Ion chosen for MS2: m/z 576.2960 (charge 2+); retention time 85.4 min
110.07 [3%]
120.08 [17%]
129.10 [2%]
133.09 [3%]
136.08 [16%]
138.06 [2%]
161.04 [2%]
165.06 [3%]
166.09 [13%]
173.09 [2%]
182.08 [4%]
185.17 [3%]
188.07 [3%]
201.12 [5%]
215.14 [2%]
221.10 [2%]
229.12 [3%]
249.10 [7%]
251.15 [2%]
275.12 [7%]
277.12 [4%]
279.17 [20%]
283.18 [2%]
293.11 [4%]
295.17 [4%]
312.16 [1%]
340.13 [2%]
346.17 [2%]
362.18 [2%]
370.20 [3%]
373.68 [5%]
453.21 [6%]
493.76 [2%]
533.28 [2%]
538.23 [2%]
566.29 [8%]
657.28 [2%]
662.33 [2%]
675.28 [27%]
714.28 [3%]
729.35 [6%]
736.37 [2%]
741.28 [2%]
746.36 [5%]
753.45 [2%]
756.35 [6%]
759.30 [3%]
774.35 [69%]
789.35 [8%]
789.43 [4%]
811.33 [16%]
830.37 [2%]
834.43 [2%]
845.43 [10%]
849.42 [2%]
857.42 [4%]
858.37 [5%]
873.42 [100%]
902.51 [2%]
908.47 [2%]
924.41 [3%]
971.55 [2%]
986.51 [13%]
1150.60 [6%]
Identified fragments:
mz,ion
166.09,y1 +F
279.17,y2 +L
275.12,b2 +HH
675.28,b6
774.35,b7 +V
873.42,b8 +V
986.51,b9 +L
493.76,b9++
370.20,b3-H2O
657.28,b6-H2O
756.35,b7-H2O
746.36,a7
845.43,a8
251.15,HL internal
110.07,immonium H
120.08,immonium F
Putative IDs: {"HHLGDDVVLF": 0.99}
Modified residues: none
Monoisotopic mass: 1150.5771 Da
Explained intensity: 62%
Protein's organism: Homo sapiens
Residues whose order the peaks leave open: L3-D6
Another precursor seems to contribute: SHDLLYQEF (2+, m/z 576.27): b3 340.13, b4 453.21, b5 566.29, b7 857.42

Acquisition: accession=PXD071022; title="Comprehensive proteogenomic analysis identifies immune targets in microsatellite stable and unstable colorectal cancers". Material from Homo sapiens was analysed. Recorded for this sample: material: primary tumor tissue (colon); clinical group: colorectal adenocarcinoma; extract: HLA class I peptides (W6/32 immunoprecipitation). No enzymatic digestion preceded the measurement of these peptides. Analysis was carried out on Orbitrap Ascend.